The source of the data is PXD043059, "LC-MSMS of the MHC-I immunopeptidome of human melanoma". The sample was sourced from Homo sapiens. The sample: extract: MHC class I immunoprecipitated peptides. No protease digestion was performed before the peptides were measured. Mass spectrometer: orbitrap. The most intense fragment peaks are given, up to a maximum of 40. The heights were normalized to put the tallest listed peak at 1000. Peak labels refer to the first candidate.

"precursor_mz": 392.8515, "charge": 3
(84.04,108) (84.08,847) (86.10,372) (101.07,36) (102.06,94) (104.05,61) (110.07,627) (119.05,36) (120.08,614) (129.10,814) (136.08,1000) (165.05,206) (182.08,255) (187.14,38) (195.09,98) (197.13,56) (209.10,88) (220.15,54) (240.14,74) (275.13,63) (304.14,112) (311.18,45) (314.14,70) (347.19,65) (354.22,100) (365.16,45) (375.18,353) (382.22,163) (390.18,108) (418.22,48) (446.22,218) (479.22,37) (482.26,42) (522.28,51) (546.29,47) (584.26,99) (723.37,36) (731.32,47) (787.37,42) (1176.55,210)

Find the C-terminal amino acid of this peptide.
Tyrosine, symbol Y.

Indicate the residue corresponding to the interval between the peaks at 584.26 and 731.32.
Peak-to-peak difference 147.06; matches phenylalanine (F), residue mass 147.07.

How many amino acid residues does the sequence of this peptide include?
Peptide length = 10 residues.

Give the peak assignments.
y1 = 182.08, y3 = 390.18, y5 = 584.26, y6 = 731.32, b2 = 304.14, b3 = 375.18, b4 = 446.22, b7 = 787.37, b3-CH4SO = 311.18, b4-CH4SO = 382.22, b7-CH4SO = 723.37, a3 = 347.19, a4 = 418.22, int GH = 195.09, int HA = 209.10, int HH = 275.13, int FGHH = 479.22, imm. M = 104.05, imm. H = 110.07, imm. F = 120.08, imm. Y = 136.08

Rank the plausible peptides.
RM(ox)AAFGHHAY 99%

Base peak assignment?
m/z 136.08 is assigned as imm. Y, that is, the immonium ion of tyrosine.

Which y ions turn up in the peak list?
y1, y3, y5 and y6.